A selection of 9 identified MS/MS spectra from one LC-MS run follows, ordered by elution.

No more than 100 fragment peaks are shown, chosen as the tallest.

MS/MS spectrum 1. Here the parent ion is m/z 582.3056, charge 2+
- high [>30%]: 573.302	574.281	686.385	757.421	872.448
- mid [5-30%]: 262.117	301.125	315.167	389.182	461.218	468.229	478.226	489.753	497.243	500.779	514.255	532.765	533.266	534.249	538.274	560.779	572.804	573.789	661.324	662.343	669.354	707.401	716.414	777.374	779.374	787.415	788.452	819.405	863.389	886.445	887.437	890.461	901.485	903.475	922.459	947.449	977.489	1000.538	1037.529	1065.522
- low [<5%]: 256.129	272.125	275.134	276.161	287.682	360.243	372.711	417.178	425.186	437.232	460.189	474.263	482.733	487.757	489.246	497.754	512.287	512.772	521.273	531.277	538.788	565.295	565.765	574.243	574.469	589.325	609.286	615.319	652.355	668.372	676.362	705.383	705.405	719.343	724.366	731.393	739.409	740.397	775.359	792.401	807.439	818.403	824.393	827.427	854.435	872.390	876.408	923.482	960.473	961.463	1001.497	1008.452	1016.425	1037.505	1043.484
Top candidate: YKDAPTEAIR, 99%
PTMs: none
Peaks accounted for: 275.13 [b2-NH3] | 315.17 [int. KDA] | 389.18 [b3-H2O] | 478.23 [b4] | 500.78 [y9^2] | 573.30 [precursor-H2O^2] | 573.79 [precursor-NH3^2] | 589.33 [y5] | 668.37 [y6-H2O] | 669.35 [y6-NH3] | 686.39 [y6] | 739.41 [y7-H2O] | 740.40 [y7-NH3] | 757.42 [y7] | 854.44 [y8-H2O] | 872.45 [y8] | 876.41 [b8] | 1000.54 [y9]

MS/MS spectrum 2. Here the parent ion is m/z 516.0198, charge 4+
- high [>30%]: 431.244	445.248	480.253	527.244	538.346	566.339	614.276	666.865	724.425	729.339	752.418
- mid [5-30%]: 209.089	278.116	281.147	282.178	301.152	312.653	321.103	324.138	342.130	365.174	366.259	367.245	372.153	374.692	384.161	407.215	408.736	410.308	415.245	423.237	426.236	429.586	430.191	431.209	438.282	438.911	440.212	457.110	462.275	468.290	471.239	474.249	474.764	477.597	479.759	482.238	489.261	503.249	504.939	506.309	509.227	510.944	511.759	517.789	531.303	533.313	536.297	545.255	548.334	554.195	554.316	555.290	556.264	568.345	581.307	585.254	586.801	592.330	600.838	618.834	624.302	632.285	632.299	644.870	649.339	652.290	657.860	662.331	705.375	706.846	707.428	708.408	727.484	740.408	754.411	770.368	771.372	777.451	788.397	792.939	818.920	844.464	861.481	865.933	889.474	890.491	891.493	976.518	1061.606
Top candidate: RPIAQWHSLKDPEDGKPS, 99%
PTMs: none
Peaks accounted for: 301.15 [int. DGK] | 342.13 [int. DPE] | 365.17 [y7^2] | 367.25 [b3] | 430.19 [int. EDGK] | 438.28 [b4] | 445.25 [b7^2] | 479.76 [b8-H2O^2] | 480.25 [b8-NH3^2] | 503.25 [y5] | 511.76 [precursor-NH3^4] | 527.24 [int. PEDGK] | 536.30 [b9-H2O^2] | 538.35 [a5] | 548.33 [b5-H2O] | 566.34 [b5] | 586.80 [y11^2] | 600.84 [b10-NH3^2] | 614.28 [y6-H2O] | 624.30 [int. PEDGKP] | 632.29 [y6] | 657.86 [b11-H2O^2] | 666.87 [b11^2] | 724.43 [a6] | 729.34 [y7] | 752.42 [b6] | 861.48 [a7] | 865.93 [b15^2] | 889.47 [b7] | 976.52 [b8]

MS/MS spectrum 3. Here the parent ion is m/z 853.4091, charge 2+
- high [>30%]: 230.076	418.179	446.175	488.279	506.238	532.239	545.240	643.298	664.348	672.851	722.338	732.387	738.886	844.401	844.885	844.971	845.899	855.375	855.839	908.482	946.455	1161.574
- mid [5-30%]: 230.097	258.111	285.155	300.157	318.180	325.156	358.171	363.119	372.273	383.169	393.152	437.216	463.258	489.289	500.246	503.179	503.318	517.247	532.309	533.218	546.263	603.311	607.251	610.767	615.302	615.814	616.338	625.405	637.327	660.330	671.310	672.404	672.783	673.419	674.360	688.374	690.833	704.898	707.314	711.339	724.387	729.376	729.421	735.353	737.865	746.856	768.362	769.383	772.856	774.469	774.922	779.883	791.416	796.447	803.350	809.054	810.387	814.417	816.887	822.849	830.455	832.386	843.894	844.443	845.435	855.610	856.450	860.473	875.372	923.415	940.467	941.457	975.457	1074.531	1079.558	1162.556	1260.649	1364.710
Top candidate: C(+57.02)GDLVSKDDIDEALR, 90%
PTMs: carbamidomethylation on C1
Peaks accounted for: 418.18 [a4] | 446.18 [b4] | 488.28 [y4] | 517.25 [a5] | 545.24 [b5] | 603.31 [y5] | 844.40 [precursor-H2O^2] | 844.89 [precursor-NH3^2] | 946.46 [y8] | 1074.53 [y9] | 1161.57 [y10] | 1260.65 [y11]

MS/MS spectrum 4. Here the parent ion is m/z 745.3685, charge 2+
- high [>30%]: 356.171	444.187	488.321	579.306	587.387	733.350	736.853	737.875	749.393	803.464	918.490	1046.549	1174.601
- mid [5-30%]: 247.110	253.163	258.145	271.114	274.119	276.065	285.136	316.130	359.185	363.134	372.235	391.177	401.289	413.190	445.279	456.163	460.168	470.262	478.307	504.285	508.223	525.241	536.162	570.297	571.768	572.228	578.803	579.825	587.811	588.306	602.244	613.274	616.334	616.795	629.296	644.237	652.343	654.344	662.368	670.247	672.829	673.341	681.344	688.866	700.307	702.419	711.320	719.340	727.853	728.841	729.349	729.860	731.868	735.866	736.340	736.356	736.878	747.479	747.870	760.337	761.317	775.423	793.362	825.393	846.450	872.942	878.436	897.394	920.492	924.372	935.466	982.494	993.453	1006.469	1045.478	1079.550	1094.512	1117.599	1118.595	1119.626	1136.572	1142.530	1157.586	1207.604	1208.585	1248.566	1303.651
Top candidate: WEQQDTDVSLIR, 99%
PTMs: none
Peaks accounted for: 316.13 [b2] | 401.29 [y3] | 444.19 [b3] | 460.17 [int. QDTD] | 488.32 [y4] | 578.80 [y10-H2O^2] | 579.31 [y10-H2O^2 isotope] | 587.39 [y5] | 587.81 [y10^2] | 670.25 [b5-NH3] | 702.42 [y6] | 736.36 [precursor-H2O^2] | 736.85 [precursor-NH3^2] | 803.46 [y7] | 918.49 [y8] | 1046.55 [y9] | 1157.59 [y10-NH3] | 1174.60 [y10] | 1303.65 [y11]

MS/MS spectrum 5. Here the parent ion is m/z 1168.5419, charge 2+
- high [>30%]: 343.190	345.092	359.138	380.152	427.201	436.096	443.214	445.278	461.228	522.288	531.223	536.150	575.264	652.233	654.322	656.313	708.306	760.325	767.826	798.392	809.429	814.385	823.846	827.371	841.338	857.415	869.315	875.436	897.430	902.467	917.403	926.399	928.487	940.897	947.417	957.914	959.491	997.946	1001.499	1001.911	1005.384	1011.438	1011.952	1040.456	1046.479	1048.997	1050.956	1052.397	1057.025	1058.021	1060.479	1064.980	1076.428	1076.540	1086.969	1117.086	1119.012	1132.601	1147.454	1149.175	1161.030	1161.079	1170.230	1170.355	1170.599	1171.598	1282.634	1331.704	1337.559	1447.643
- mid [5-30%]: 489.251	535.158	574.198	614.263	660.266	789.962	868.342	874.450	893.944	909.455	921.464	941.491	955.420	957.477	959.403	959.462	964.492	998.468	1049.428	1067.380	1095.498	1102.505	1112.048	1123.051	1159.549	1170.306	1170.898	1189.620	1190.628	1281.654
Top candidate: VC(+57.02)C(+57.02)DYGLHAAITTWNEQVAK, 99%
PTMs: carbamidomethylation on C2 and carbamidomethylation on C3
Peaks accounted for: 436.10 [int. C(+57.02)C(+57.02)D] | 445.28 [y4] | 531.22 [int. TWNE] | 535.16 [b4] | 857.42 [y7-NH3] | 868.34 [b7] | 874.45 [y7] | 957.48 [y8-H2O] | 1001.91 [b17-NH3^2] | 1005.38 [b8] | 1050.96 [b18-H2O^2] | 1076.43 [b9] | 1076.54 [y9] | 1086.97 [b19-NH3^2] | 1095.50 [b19^2] | 1119.01 [y19^2] | 1147.45 [b10] | 1159.55 [precursor-H2O^2] | 1171.60 [y10-H2O] | 1189.62 [y10] | 1190.63 [y10 isotope] | 1331.70 [y12]

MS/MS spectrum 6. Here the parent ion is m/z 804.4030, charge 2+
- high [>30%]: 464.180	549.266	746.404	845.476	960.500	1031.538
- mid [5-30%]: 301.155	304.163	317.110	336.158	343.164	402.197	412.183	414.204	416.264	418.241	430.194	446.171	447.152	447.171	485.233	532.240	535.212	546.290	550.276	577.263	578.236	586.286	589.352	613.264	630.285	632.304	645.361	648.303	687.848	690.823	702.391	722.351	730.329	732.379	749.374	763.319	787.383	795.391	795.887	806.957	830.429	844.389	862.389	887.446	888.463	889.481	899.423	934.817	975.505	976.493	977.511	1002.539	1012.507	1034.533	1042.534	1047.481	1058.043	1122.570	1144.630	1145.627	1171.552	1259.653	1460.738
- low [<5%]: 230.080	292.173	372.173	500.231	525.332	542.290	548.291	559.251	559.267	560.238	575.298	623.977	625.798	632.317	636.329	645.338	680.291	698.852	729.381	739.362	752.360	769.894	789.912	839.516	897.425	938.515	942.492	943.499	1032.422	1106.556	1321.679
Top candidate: FSNDIADVTVELER, 99%
PTMs: none
Peaks accounted for: 304.16 [y2] | 317.11 [int. SND] | 343.16 [int. NDI] | 430.19 [int. SNDI] | 446.17 [b4-H2O] | 447.15 [b4-NH3] | 464.18 [b4] | 546.29 [y4] | 549.27 [a5] | 559.25 [b5-H2O] | 560.24 [b5-NH3] | 577.26 [b5] | 630.29 [b6-H2O] | 645.36 [y5] | 648.30 [b6] | 722.35 [y13-NH3^2] | 729.38 [y6-NH3] | 746.40 [y6] | 763.32 [b7] | 795.39 [precursor-H2O^2] | 795.89 [precursor-NH3^2] | 844.39 [b8-H2O] | 845.48 [y7] | 862.39 [b8] | 942.49 [y8-H2O] | 943.50 [y8-H2O isotope] | 960.50 [y8] | 1031.54 [y9] | 1144.63 [y10] | 1259.65 [y11] | 1460.74 [y13]

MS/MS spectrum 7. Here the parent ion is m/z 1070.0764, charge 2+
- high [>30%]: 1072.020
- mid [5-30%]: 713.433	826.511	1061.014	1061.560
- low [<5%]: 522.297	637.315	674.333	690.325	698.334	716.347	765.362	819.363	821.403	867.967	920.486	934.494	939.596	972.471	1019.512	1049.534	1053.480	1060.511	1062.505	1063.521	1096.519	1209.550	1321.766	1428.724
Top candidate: LGYAGNNEPHFIIPSAIAVR, 90%
PTMs: none
Peaks accounted for: 690.33 [b7] | 713.43 [y7] | 819.36 [b8] | 826.51 [y8] | 867.97 [y16^2] | 939.60 [y9] | 1053.48 [b10] | 1061.56 [precursor-NH3^2]

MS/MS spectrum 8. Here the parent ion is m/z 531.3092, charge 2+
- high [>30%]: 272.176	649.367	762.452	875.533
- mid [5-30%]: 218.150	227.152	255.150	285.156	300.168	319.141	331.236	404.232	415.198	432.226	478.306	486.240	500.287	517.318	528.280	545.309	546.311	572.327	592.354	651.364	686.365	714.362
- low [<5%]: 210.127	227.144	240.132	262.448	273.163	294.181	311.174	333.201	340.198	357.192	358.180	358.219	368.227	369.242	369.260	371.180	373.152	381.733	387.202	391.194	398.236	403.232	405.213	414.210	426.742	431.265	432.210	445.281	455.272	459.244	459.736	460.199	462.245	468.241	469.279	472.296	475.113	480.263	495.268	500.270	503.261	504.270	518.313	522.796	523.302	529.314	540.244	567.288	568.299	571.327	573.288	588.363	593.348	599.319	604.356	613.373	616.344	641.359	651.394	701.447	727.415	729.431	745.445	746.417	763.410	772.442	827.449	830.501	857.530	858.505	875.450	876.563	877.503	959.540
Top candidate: WILGNFLAK, 99%
PTMs: none
Peaks accounted for: 218.15 [y2] | 272.18 [a2] | 285.16 [int. LGN] | 300.17 [b2] | 319.14 [int. GNF] | 331.24 [y3] | 381.73 [y7^2] | 432.23 [int. LGNF] | 478.31 [y4] | 522.80 [precursor-NH3^2] | 567.29 [b5-NH3] | 592.35 [y5] | 649.37 [y6] | 714.36 [b6-NH3] | 762.45 [y7] | 827.45 [b7-NH3] | 858.51 [y8-NH3] | 875.53 [y8]

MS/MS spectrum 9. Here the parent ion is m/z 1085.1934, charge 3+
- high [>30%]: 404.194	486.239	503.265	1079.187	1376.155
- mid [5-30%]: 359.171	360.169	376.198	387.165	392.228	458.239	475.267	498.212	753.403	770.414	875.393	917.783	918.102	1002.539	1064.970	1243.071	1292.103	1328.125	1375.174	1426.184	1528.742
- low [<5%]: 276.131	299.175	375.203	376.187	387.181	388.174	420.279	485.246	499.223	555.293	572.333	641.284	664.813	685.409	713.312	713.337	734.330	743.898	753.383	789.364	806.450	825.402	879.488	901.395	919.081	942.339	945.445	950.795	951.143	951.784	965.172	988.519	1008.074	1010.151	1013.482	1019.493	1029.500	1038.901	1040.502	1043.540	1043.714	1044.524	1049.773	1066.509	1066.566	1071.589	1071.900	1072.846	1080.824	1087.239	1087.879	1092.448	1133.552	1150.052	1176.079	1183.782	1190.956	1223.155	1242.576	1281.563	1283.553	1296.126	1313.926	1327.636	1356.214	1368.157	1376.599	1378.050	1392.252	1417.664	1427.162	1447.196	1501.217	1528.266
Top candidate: QAGFVPAVNQIELHPWWPNEDIVDYC(+57.02)R, 90%
PTMs: carbamidomethylation on C26 | Protein: NADP-dependent oxidoreductase domain-containing protein (EDS130_LOCUS8957, A0A813YHI6)
Peaks accounted for: 375.20 [int. AGFV] | 376.20 [a4] | 387.17 [b4-NH3] | 404.19 [b4] | 475.27 [a5] | 485.25 [b5-H2O] | 486.24 [b5-NH3] | 498.21 [y3] | 503.27 [b5] | 743.90 [b14-H2O^2] | 753.40 [b8-NH3] | 770.41 [b8] | 825.40 [y6] | 875.39 [y13^2] | 1064.97 [y16^2] | 1079.19 [precursor-H2O^3] | 1242.58 [y19^2] | 1243.07 [y19^2 isotope] | 1292.10 [y20^2] | 1327.64 [y21^2] | 1376.16 [y22^2]

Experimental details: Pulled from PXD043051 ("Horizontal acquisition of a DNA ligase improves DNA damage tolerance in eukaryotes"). Sample organism: Adineta vaga. Recorded for this sample: material: whole animal soluble protein extract. The sample was digested using trypsin. Instrument for these spectra: timsTOF Pro.